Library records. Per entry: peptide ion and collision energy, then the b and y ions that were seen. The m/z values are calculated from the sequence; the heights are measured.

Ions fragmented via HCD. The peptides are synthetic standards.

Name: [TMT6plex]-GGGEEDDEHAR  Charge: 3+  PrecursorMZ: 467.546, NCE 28
175.119   36 = y1 / 192.111   30 = y3++ / 246.156   42 = y2
256.632   18 = y4++ / 287.192   2 = b1 / 314.146   31 = y5++
344.213   8 = b2 / 371.659   23 = y6++ / 383.215   52 = y3
401.235   55 = b3 / 512.258   36 = y4 / 530.277   100 = b4
578.241   6 = b9++ / 613.760   3 = b10++ / 627.284   37 = y5
659.320   30 = b5 / 742.311   40 = y6 / 774.347   29 = b6
871.354   22 = y7 / 889.374   37 = b7 / 1000.397   5 = y8
1018.416   15 = b8

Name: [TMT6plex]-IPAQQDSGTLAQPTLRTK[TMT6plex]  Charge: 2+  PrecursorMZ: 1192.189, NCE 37
343.254   100 = b1 / 376.276   14 = y1 / 477.323   5 = y2
511.344   7 = b3 / 639.403   8 = b4 / 751.449   19 = y12++
767.461   5 = b5 / 872.991   4 = y14++ / 882.488   10 = b6
944.609   31 = y6 / 969.520   5 = b7 / 1021.066   65 = y17++
1072.668   7 = y7 / 1127.589   15 = b9 / 1143.705   10 = y8
1240.673   4 = b10 / 1256.789   7 = y9 / 1357.836   5 = y10
1414.858   7 = y11 / 1501.890   27 = y12 / 1616.917   9 = y13
1744.975   5 = y14 / 1873.034   4 = y15

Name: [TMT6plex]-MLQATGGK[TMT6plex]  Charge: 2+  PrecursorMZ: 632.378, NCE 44
361.211   100 = b1 / 376.276   20 = y1 / 433.297   18 = y2
474.295   48 = b2 / 490.319   36 = y3 / 591.366   36 = y4
602.353   56 = b3 / 662.403   36 = y5 / 673.390   22 = b4
774.438   13 = b5 / 790.462   15 = y6 / 831.460   8 = b6
888.481   3 = b7 / 903.546   14 = y7

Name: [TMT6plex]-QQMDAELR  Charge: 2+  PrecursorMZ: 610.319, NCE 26
175.119   23 = y1 / 288.203   100 = y2 / 358.229   11 = b1
486.287   5 = b2 / 488.283   75 = y4 / 603.310   5 = y5
617.328   4 = b3 / 732.355   78 = b4 / 734.350   4 = y6
803.392   9 = b5 / 862.409   12 = y7 / 932.435   95 = b6
1045.519   18 = b7

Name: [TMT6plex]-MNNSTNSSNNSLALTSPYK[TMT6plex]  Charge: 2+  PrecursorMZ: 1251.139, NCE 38
361.211   16 = b1 / 376.276   50 = y1 / 475.254   20 = b2
539.339   9 = y2 / 589.297   17 = b3 / 636.392   100 = y3
676.329   15 = b4 / 723.424   51 = y4 / 777.376   14 = b5
824.472   28 = y5 / 891.419   26 = b6 / 937.556   19 = y6
978.451   9 = b7 / 1008.593   23 = y7 / 1065.483   10 = b8
1121.677   5 = y8 / 1179.526   11 = b9 / 1293.569   15 = b10
1380.601   6 = b11 / 1493.685   10 = b12 / 1564.722   8 = b13

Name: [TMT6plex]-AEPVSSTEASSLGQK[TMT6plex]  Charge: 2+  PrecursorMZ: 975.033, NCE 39
301.207   57 = b1 / 376.276   42 = y1 / 430.250   100 = b2
504.334   7 = y2 / 527.303   17 = b3 / 561.356   22 = y3
626.371   20 = b4 / 674.440   6 = y4 / 713.403   10 = b5
761.472   8 = y5 / 800.435   5 = b6 / 848.504   8 = y6
901.483   4 = b7 / 919.541   7 = y7 / 1030.525   10 = b8
1048.584   2 = y8 / 1101.562   5 = b9 / 1149.631   3 = y9
1188.595   3 = b10 / 1236.663   2 = y10 / 1275.627   4 = b11
1323.695   3 = y11 / 1519.817   2 = y13

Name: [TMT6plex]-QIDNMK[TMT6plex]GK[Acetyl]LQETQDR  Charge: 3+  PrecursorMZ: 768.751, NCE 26
175.119   84 = y1 / 290.146   3 = y2 / 358.229   24 = b1
471.313   10 = b2 / 519.252   26 = y4 / 586.340   74 = b3
594.844   32 = b6++ / 623.355   7 = b7++ / 648.295   6 = y5
700.383   5 = b4 / 708.408   40 = b8++ / 737.415   29 = y10++
764.950   41 = b9++ / 776.353   9 = y6 / 802.935   7 = y11++
828.979   16 = b10++ / 859.956   100 = y12++ / 889.437   5 = y7
893.500   29 = b11++ / 917.470   12 = y13++ / 944.024   5 = b12++
974.012   18 = y14++ / 1008.053   5 = b13++ / 1065.567   75 = b14++
1116.564   6 = y9

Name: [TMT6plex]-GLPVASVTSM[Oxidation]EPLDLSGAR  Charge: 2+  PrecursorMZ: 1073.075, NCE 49
175.119   25 = y1 / 246.156   3 = y2 / 287.192   100 = b1
303.178   8 = y3 / 390.210   6 = y4 / 400.276   52 = b2
497.328   9 = b3 / 503.294   44 = y5 / 596.397   16 = b4
618.321   3 = y6 / 667.434   11 = b5 / 754.466   9 = b6
828.457   12 = y8 / 853.534   1 = b7 / 954.582   1 = b8
957.500   1 = y9

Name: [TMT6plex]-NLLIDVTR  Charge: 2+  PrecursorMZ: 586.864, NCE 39
175.119   52 = y1 / 276.167   6 = y2 / 344.213   33 = b1
375.235   100 = y3 / 457.297   36 = b2 / 490.262   7 = y4
570.381   46 = b3 / 603.346   7 = y5 / 683.465   13 = b4
716.430   11 = y6 / 798.492   75 = b5 / 829.514   10 = y7
897.561   9 = b6